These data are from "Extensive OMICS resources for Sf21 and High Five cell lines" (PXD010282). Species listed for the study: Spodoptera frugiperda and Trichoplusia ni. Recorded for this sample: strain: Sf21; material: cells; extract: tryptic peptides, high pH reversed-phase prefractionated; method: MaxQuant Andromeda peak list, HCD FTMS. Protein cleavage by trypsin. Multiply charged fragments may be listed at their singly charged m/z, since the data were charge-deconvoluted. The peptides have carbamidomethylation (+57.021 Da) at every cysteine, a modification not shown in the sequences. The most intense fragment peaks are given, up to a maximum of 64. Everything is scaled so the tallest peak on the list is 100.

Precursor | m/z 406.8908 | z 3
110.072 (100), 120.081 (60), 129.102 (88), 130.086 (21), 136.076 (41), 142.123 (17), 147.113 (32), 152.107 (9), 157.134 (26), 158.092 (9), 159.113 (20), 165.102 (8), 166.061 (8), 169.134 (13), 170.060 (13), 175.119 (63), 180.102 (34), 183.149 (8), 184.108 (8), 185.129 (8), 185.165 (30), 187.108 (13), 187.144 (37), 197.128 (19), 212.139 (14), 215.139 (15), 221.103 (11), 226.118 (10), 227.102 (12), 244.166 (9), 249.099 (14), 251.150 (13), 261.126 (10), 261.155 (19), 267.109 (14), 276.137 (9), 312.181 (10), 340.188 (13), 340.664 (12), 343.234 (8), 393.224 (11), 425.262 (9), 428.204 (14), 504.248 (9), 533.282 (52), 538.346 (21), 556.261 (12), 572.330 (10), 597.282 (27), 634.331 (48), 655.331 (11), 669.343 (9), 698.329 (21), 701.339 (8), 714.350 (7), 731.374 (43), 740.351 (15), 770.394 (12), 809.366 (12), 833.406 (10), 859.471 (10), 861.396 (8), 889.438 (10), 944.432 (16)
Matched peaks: {"y1 +K": 147.113, "y2 +N": 261.155, "y6": 731.374, "y7 +K": 859.471, "y1-H2O": 129.102, "y1-NH3": 130.086, "y6-NH3": 714.350, "a2": 185.165}
Call: VLM[+15.9949]KPELMNK
Estimated confidence: confident
Lower-ranked matches: n/a
Precursor mass error: -0.5 ppm; Matched intensity: 20%; Backbone bonds with an ion: 4 of 9; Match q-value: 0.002